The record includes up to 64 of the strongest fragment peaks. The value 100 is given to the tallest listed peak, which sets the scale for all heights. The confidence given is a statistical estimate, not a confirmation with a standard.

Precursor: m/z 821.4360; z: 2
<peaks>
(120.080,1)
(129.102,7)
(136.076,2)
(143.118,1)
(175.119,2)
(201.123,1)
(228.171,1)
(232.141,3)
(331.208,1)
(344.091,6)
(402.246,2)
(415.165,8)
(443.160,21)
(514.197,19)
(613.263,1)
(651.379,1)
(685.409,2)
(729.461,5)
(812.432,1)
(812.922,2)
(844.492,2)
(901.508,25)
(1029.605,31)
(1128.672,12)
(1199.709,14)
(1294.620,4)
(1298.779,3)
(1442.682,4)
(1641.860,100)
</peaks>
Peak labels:
175.119	y1
232.141	y2
331.208	y3
402.246	y4
729.461	y7
844.492	y8
901.508	y9
1029.605	y10
1128.672	y11
1199.709	y12
1298.779	y13
685.409	y14^2
344.091	b3
443.160	b4
514.197	b5
613.263	b6
415.165	a4
812.432	precursor-18^2
812.922	precursor-17^2
1641.860	precursor
228.171	internal VK
Assignment: C(pyrocam)EAVAVKGDTILAVGR
P(correct): 75%
Observed mass: 1640.857 Da

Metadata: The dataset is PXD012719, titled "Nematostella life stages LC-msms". Origin (species): Nematostella vectensis. The digesting enzyme was trypsin. The instrument in this experiment was Q Exactive. Where isotope peaks gave a fragment's charge, it was converted to its singly charged m/z.